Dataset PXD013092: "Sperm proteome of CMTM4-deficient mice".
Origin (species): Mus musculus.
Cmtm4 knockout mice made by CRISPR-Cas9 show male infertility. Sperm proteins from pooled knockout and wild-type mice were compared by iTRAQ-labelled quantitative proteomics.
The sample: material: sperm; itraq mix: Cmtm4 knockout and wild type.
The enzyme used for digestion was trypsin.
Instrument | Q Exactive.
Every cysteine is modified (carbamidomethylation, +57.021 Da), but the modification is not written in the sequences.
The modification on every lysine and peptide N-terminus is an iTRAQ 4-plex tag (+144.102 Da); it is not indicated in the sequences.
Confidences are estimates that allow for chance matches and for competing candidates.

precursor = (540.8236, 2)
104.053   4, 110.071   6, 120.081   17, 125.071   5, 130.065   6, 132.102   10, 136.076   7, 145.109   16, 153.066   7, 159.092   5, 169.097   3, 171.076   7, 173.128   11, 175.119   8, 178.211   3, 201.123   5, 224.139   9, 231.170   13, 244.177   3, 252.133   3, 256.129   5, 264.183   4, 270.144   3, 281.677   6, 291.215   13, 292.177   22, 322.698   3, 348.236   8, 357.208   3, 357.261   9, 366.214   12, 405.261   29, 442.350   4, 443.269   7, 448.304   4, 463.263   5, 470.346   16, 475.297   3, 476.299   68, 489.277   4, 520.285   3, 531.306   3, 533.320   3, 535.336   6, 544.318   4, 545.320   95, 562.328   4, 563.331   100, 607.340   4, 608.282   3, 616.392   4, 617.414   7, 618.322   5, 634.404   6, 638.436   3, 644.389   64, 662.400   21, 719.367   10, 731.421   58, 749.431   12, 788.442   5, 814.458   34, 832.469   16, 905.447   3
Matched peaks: y1 = 132.102; y2 = 231.170; b1 = 292.177; b2 = 405.261; b3 = 476.299; b4 = 563.331; b5 = 662.400; b6 = 749.431; b4-H2O = 545.320; b5-H2O = 644.389; b6-H2O = 731.421; b7-H2O = 832.469; a1 = 264.183; a3 = 448.304; a4 = 535.336; a5 = 634.404; internal TV-CO = 173.128; internal TV = 201.123; immonium F = 120.081; whole tag = 145.109
Proposed peptide: FLASVSTVL
Est. probability: 50%
Could also be: FIASVSTVL - 50%
The sequence fits with Ile and with Leu.